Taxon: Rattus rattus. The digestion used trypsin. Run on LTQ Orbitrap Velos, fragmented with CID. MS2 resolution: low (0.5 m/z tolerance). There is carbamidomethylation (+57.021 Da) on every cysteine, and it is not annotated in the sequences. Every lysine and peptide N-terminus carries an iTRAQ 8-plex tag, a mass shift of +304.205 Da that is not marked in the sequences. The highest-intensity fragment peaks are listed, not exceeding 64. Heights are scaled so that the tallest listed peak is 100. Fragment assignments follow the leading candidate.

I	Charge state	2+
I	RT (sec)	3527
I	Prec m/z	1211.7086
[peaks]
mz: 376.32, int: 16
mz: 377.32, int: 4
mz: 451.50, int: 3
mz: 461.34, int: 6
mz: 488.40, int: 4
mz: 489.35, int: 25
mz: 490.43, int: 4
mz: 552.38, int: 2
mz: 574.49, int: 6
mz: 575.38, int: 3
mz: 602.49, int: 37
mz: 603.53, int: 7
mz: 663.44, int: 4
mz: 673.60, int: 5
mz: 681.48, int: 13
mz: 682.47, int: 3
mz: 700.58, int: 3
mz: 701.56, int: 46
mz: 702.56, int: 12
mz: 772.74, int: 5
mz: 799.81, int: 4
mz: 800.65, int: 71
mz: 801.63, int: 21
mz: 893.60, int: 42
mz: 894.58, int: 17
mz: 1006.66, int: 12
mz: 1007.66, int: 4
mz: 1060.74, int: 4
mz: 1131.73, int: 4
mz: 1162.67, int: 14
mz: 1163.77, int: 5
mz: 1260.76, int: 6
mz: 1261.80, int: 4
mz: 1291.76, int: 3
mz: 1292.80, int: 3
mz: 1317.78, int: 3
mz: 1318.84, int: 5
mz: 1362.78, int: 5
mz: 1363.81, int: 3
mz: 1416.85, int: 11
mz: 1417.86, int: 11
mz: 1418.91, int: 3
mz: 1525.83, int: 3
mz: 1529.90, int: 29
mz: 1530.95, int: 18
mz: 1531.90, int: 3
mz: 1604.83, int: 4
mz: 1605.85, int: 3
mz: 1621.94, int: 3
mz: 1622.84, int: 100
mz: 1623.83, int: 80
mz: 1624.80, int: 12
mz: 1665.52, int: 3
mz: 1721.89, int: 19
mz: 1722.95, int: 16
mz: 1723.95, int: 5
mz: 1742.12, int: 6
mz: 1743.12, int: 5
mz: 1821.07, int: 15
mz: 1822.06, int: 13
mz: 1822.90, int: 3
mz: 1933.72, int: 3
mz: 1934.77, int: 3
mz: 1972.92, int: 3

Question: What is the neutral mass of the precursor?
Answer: The value is 2421.403 Da, the product of (m/z − 1.00728) and 2.

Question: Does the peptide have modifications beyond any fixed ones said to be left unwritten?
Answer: No reportable modification.

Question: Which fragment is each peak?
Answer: y1 +K (451.50), y2 +T (552.38), y3 +E (681.48), y5 +PD (893.60), y6 +I (1006.66), y8 +GV (1162.67), y9 +E (1291.76), y10 +A (1362.78), y11 +Y (1525.83), y12 +P (1622.84), y13 +V (1721.89), y14 +V (1821.07), b1 +A (376.32), b2 +L (489.35), b3 +I (602.49), b4 +V (701.56), b5 +V (800.65), b7 +PY (1060.74), b8 +A (1131.73), b9 +E (1260.76), b10 +G (1317.78), b11 +V (1416.85), b12 +I (1529.90), b14 +PD (1742.12), y3-18 (663.44), y12-18 (1604.83), a2 (461.34), a3 (574.49), a4 (673.60), a5 (772.74), b1 isotope (377.32), b2 isotope (490.43), b3 isotope (603.53), y3 isotope (682.47), b4 isotope (702.56), b5 isotope (801.63), y5 isotope (894.58), y6 isotope (1007.66), y8 isotope (1163.77), b9 isotope (1261.80), y10 isotope (1363.81), b11 isotope (1417.86), b12 isotope (1530.95), y12 isotope (1623.83), y13 isotope (1722.95), b14 isotope (1743.12), y14 isotope (1822.06)

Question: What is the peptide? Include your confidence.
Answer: ALIVVPYAEGVIPDETK, firm, 99%

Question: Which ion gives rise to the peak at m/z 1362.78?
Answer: Peak m/z 1362.78 -> y10: the last 10 residues (AEGVIPDETK), charge 1+.

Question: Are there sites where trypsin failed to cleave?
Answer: None were missed.